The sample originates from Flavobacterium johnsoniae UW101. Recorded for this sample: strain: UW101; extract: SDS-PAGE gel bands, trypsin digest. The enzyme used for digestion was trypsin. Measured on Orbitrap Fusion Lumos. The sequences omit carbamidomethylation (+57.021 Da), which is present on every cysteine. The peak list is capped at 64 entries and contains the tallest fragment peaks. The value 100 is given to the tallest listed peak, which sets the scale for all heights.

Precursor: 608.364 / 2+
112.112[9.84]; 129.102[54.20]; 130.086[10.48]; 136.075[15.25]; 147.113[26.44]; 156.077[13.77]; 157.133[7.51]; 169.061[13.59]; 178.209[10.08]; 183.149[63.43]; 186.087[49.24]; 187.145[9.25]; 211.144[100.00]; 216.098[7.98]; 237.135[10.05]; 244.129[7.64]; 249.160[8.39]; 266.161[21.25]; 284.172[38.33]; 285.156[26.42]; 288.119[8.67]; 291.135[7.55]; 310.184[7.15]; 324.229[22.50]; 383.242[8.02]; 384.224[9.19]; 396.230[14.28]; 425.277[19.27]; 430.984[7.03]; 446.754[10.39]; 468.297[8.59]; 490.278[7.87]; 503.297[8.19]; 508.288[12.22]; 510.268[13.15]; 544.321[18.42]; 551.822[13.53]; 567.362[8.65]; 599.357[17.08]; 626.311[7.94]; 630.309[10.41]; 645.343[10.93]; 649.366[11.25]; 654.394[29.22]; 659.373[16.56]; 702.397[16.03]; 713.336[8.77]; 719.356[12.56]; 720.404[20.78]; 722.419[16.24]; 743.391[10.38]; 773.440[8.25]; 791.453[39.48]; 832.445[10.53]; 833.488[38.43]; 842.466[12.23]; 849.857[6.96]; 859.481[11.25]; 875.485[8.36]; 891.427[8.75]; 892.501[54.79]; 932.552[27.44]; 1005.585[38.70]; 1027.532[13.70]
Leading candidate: (+26.02)-LALTHSALVHK
Reliability: likely
Peak identities:
112.112[9.84] [a1]; 129.102[54.20] [y1-H2O]; 130.086[10.48] [y1-NH3]; 136.075[15.25] [?]; 147.113[26.44] [y1]; 156.077[13.77] [?]; 157.133[7.51] [?]; 169.061[13.59] [?]; 178.209[10.08] [?]; 183.149[63.43] [a2]; 186.087[49.24] [?]; 187.145[9.25] [?]; 211.144[100.00] [b2]; 216.098[7.98] [?]; 237.135[10.05] [internal VH]; 244.129[7.64] [?]; 249.160[8.39] [?]; 266.161[21.25] [y2-H2O]; 284.172[38.33] [y2]; 285.156[26.42] [?]; 288.119[8.67] [?]; 291.135[7.55] [?]; 310.184[7.15] [?]; 324.229[22.50] [b3]; 383.242[8.02] [y3]; 384.224[9.19] [?]; 396.230[14.28] [y7^2]; 425.277[19.27] [b4]; 430.984[7.03] [?]; 446.754[10.39] [y8^2]; 468.297[8.59] [?]; 490.278[7.87] [?]; 503.297[8.19] [y9^2]; 508.288[12.22] [?]; 510.268[13.15] [?]; 544.321[18.42] [b5-H2O]; 551.822[13.53] [?]; 567.362[8.65] [y5]; 599.357[17.08] [precursor-H2O^2]; 626.311[7.94] [?]; 630.309[10.41] [?]; 645.343[10.93] [?]; 649.366[11.25] [b6]; 654.394[29.22] [y6]; 659.373[16.56] [?]; 702.397[16.03] [b7-H2O]; 713.336[8.77] [?]; 719.356[12.56] [?]; 720.404[20.78] [b7]; 722.419[16.24] [?]; 743.391[10.38] [?]; 773.440[8.25] [y7-H2O]; 791.453[39.48] [y7]; 832.445[10.53] [?]; 833.488[38.43] [b8]; 842.466[12.23] [?]; 849.857[6.96] [?]; 859.481[11.25] [?]; 875.485[8.36] [?]; 891.427[8.75] [?]; 892.501[54.79] [y8]; 932.552[27.44] [b9]; 1005.585[38.70] [y9]; 1027.532[13.70] [?]